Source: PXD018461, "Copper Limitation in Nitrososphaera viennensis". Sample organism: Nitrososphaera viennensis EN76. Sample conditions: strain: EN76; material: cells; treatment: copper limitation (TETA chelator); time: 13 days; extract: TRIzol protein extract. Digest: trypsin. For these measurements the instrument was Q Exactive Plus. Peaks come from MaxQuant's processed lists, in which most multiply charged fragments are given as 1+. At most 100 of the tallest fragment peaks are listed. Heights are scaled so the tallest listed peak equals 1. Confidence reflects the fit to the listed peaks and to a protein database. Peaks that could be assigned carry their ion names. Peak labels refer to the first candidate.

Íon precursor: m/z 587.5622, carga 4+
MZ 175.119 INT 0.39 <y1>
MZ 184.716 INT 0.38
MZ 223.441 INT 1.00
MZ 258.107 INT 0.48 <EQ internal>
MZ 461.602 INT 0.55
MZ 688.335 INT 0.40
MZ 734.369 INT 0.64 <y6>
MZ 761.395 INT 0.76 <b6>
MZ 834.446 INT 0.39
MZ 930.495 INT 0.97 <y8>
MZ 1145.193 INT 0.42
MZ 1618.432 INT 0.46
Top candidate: RQFTIDTGKEQIPVEGHVHR
Confidence in the match: 60%